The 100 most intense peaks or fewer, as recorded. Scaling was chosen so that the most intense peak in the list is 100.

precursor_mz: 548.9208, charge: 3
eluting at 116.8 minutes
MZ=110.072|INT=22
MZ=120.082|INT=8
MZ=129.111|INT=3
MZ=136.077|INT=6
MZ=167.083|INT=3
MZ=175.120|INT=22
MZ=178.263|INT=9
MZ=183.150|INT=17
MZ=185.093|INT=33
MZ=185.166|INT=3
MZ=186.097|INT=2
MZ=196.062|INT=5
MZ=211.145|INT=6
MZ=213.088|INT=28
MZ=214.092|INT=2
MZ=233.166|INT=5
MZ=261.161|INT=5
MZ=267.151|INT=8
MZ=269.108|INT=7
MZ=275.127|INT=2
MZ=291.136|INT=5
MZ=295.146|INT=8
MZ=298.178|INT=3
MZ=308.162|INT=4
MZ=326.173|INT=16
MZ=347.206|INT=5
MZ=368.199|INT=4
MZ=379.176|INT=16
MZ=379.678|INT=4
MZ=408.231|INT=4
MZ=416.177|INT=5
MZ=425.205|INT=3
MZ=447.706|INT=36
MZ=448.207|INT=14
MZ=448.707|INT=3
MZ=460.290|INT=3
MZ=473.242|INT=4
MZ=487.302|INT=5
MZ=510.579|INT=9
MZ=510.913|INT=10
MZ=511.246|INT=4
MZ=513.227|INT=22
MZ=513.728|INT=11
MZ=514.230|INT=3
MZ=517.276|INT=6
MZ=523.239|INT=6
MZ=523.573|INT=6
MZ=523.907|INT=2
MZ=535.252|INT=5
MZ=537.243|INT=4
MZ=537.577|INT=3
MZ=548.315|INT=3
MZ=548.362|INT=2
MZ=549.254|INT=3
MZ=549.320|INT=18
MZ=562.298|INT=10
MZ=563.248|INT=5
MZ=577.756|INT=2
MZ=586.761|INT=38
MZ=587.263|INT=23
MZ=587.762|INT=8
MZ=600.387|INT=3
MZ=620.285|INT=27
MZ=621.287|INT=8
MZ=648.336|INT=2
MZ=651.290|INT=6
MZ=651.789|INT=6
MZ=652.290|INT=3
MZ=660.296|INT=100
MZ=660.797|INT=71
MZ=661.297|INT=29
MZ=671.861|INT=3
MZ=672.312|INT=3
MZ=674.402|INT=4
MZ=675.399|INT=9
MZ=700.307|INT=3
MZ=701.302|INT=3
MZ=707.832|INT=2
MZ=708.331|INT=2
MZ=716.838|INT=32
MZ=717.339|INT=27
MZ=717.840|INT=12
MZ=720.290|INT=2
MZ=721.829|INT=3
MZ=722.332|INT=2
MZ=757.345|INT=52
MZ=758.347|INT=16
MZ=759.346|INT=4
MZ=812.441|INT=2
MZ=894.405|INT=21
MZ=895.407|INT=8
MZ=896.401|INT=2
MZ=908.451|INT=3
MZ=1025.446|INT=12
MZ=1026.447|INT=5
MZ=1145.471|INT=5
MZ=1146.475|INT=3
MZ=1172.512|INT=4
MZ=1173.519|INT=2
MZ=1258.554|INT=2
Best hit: DPIFFMHHCNIDR
ID confidence: near certain
PTMs: none
Chemical formula: C73H105N21O19S2
Mass error: +4.2 ppm
Bond coverage: 10 of 12
Protein match: Monophenol monooxygenase protein (RHE_PD00076, Q8KIL0)
Protein positions: 341-353
Taxon: Rhizobium etli
Neutral mass: 1643.741 Da
Order taken from the database: N10-D12
Marked peaks:
Imm-H	110.072
Imm-F	120.082
y1	175.120
internal-PI-CO	183.150
a2	185.093
a2 iso1	186.097
internal-PI	211.145
b2	213.088
b2 iso1	214.092
internal-IF-CO	233.166
internal-IF	261.161
internal-FF-CO	267.151
internal-MH	269.108
internal-HH	275.127
internal-FF	295.146
a3	298.178
b3-H2O	308.162
b3	326.173
y6++	379.176
y6++ iso1	379.678
internal-IFF	408.231
internal-FMH	416.177
y7++	447.706
y7++ iso1	448.207
y7++ iso2	448.707
b4	473.242
y12+++	510.579
y12+++ iso1	510.913
y12+++ iso2	511.246
y8++	513.227
y8++ iso1	513.728
y8++ iso2	514.230
y4	517.276
internal-FFMH	563.248
y9-H2O++	577.756
y9++	586.761
y9++ iso1	587.263
y9++ iso2	587.762
y5	620.285
y5 iso1	621.287
y10-H2O++	651.290
y10-NH3++	651.789
y10-NH3++ iso1	652.290
y10++	660.296
y10++ iso1	660.797
y10++ iso2	661.297
y11-H2O++	707.832
y11-NH3++	708.331
y11++	716.838
y11++ iso1	717.339
y11++ iso2	717.840
y6	757.345
y6 iso1	758.347
y6 iso2	759.346
y7	894.405
y7 iso1	895.407
y8	1025.446
y8 iso1	1026.447
y9	1172.512
y9 iso1	1173.519

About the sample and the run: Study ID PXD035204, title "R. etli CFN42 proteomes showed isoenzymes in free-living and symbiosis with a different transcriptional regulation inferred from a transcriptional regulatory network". Biological source: Rhizobium etli CFN 42. Comparative proteomics of Rhizobium etli CFN42 grown free-living for 6 h in ammonium-succinate minimal medium versus bacteroids isolated from Phaseolus vulgaris nodules at 18 days post-inoculation. Protein profiles were used to identify condition-specific isoenzymes and to infer transcriptional regulatory networks for each state. Cells lysed in urea/CHAPS, reduced, alkylated with IAA, ethanol-precipitated, lysines chemically acetylated, trypsin-digested, SDC removed; nano-LC-MS/MS on Orbitrap, MaxQuant label-free identification. Recorded for this sample: strain: CFN42; material: bacteroids from root nodules; setting: symbiosis with Phaseolus vulgaris; time: 18 days post-inoculation. Proteolysis: trypsin. Fragmentation: HCD; instrument: LTQ.